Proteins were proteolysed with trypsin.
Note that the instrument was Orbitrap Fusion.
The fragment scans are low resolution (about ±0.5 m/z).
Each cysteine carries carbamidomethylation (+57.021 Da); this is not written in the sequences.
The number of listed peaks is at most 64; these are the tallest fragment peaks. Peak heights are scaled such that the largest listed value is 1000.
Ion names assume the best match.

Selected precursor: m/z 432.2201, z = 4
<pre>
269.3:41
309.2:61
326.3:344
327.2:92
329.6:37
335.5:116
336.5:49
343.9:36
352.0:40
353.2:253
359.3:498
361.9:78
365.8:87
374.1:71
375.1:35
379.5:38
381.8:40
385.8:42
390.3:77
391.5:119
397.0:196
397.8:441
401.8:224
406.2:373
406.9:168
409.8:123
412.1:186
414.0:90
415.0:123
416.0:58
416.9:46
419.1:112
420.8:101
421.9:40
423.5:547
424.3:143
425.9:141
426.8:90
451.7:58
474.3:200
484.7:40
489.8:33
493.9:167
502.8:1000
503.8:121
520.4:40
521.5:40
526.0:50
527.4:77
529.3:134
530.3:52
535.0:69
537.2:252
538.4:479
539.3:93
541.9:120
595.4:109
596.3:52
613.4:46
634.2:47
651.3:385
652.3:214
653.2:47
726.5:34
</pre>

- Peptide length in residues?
  Residue count: 15.

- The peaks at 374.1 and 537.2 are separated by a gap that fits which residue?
  The gap amounts to 163.1; the matching residue is tyrosine (Y) at residue mass 163.1.

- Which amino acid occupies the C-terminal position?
  Lysine, i.e. K.

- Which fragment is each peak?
  y3 +NLK at 374.1; y4 +Y at 537.2; y5 +N at 651.3; y5^2+ at 326.3; y7^2+ +GA at 390.3; y11^2+ at 613.4; b7^2+ at 409.8; b8^2+ +E at 474.3; b9^2+ +G at 502.8; b10^2+ +A at 538.4; b10^3+ at 359.3; b11^2+ +N at 595.4; b9-H2O^2+ at 493.9; b10-H2O^2+ at 529.3; y5 13C at 652.3

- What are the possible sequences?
  HIHLSTEEGANYNLK, probability 0.99

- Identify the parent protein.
  Phosphate propanoyltransferase (B2M23_09570, A0A0U2MGY7), residues 123 to 137; the same sequence is also encoded elsewhere (other genes: 1).